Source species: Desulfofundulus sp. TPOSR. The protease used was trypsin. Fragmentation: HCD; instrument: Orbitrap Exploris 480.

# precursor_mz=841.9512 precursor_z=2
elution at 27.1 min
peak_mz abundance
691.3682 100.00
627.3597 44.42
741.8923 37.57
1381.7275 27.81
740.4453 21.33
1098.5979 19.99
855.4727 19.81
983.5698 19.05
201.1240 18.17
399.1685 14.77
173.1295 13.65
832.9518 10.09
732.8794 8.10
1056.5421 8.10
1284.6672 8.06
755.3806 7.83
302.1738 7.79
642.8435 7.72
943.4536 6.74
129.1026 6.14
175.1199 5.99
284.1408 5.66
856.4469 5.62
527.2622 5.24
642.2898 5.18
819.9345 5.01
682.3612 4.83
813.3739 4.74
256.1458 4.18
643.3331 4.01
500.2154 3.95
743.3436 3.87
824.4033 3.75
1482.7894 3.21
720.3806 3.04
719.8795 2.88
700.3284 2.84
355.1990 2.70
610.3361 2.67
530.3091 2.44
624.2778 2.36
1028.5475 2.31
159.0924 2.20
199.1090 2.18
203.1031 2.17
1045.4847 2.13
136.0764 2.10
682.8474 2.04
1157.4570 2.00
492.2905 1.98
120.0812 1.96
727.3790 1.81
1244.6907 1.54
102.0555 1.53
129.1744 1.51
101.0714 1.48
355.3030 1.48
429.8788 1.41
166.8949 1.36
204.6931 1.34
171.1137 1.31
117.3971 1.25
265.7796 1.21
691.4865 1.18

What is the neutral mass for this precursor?
Neutral mass: 1681.888 Da; formula: (m/z − 1.00728) × 2.

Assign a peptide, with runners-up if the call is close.
  SITPWDKDIPGQVAR - very high

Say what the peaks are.
* 175.12 = y1
* 530.31 = y5
* 627.36 = y6
* 740.45 = y7
* 855.47 = y8
* 983.57 = y9
* 492.29 = y9^2
* 1098.60 = y10
* 1284.67 = y11
* 642.84 = y11^2
* 1381.73 = y12
* 691.37 = y12^2
* 1482.79 = y13
* 741.89 = y13^2
* 201.12 = b2
* 302.17 = b3
* 700.33 = b6
* 943.45 = b8
* 1056.54 = b9
* 610.34 = y6-NH3
* 682.36 = y12-H2O^2
* 682.85 = y12-NH3^2
* 732.88 = y13-H2O^2
* 173.13 = a2
* 1028.55 = a9
* 832.95 = parent-H2O^2
* 171.11 = VA internal
* 199.11 = TP internal
* 256.15 = PW-CO internal
* 284.14 = PW internal
* 399.17 = PWD internal
* 500.22 = TPWD internal
* 527.26 = PWDK internal
* 642.29 = PWDKD internal
* 755.38 = PWDKDI internal
* 101.07 = immonium Q
* 159.09 = immonium W

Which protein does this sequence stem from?
Tetrahydromethanopterin S-methyltransferase subunit H (GFC01_17395, A0A6N7IV54, Desulfofundulus thermobenzoicus), residues 129 to 143; the same sequence is also encoded elsewhere (other genes: 1).

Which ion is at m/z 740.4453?
For m/z 740.4453, the assignment is y7: the last 7 residues (IPGQVAR), charge 1+.

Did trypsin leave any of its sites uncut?
Cleavage was missed after K7, for a total of 1.